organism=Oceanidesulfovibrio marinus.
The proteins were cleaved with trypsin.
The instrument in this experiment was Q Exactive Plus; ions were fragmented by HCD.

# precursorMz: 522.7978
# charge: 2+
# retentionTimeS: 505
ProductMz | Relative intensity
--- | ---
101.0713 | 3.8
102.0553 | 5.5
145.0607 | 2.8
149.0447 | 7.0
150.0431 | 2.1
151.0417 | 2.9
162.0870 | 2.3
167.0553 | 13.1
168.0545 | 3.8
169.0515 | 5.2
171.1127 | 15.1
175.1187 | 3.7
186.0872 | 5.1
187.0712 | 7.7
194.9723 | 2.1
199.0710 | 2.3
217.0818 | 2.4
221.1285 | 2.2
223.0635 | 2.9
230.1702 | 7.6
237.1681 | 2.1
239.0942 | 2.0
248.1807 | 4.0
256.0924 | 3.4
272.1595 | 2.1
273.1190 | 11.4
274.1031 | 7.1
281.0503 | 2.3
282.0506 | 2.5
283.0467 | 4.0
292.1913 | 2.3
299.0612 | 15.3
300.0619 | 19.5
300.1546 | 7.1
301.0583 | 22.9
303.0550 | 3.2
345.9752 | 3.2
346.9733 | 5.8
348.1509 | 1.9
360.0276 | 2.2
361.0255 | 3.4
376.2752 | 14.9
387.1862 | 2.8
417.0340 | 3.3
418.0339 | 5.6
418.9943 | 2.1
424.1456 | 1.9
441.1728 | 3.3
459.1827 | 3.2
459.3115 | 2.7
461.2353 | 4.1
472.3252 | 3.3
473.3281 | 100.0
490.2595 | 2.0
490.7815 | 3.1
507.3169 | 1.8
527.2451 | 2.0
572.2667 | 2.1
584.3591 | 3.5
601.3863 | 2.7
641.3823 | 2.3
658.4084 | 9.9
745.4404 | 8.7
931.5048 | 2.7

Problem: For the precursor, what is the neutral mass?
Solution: Neutral mass: 1043.581 Da; formula: (m/z − 1.00728) × 2.

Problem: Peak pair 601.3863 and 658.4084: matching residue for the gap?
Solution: Gap 57.0221: glycine (G), residue mass 57.0215.

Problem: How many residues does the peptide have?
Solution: It has 8 residues.

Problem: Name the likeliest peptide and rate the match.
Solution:
1) IGESGQPK[+229.1629] (99%)

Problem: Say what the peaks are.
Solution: 101.07 -> Q immonium | 102.06 -> E immonium | 145.06 -> int. SG | 171.11 -> b2 | 186.09 -> int. GQ | 187.07 -> int. GE | 199.07 -> int. ES-H2O | 217.08 -> int. ES | 230.17 -> cleaved tag | 256.09 -> int. GES-H2O | 272.16 -> a3 | 273.12 -> int. SGQ | 274.10 -> int. GES | 300.15 -> b3 | 376.28 -> y1 | 387.19 -> b4 | 473.33 -> y2 | 572.27 -> b6 | 584.36 -> y3-NH3 | 601.39 -> y3 | 641.38 -> y4-NH3 | 658.41 -> y4 | 745.44 -> y5 | 931.50 -> y7